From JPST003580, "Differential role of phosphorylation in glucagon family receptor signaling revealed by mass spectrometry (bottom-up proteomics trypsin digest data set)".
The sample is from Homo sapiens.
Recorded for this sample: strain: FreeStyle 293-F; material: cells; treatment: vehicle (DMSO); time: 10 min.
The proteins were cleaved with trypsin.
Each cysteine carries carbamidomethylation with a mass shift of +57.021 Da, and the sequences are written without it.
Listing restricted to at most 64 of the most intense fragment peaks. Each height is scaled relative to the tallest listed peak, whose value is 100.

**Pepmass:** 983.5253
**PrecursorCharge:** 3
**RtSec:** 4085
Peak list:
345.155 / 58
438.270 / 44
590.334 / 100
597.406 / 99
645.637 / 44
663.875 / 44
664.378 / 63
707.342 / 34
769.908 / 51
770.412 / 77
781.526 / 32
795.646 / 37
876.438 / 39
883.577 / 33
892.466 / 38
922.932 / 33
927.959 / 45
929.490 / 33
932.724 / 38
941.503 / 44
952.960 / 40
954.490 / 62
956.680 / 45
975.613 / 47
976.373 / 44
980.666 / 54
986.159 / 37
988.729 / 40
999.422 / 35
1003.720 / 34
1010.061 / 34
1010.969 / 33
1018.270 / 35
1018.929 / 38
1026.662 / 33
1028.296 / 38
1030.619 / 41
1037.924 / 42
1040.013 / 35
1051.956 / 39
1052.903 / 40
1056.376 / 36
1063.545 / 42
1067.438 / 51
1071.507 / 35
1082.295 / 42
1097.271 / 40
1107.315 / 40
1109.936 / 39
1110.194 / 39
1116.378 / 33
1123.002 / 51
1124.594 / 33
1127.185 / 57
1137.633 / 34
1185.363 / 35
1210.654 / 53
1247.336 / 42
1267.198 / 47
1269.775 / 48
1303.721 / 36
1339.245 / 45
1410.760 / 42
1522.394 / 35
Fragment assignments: 597.406 [y5], 781.526 [y7], 590.334 [y10^2], 663.875 [y11^2], 769.908 [y13^2], 1210.654 [y21^2], 1267.198 [y22^2], 345.155 [b3], 1410.760 [b13], 664.378 [y11^2+i], 770.412 [y13^2+i]
Peptide candidates:
  CIAALISSRPDLLPDFHCTLAPVLIR - probable, 90%
Formula: C132H218N36O36S2
Calculated monoisotopic mass: 2947.5776 Da
Error: -8.0 ppm
Cleavages seen: 8 of 25
From protein: Cullin-associated NEDD8-dissociated protein 2 (CAND2, O75155)
Residues: 358-383
Taxon: Homo sapiens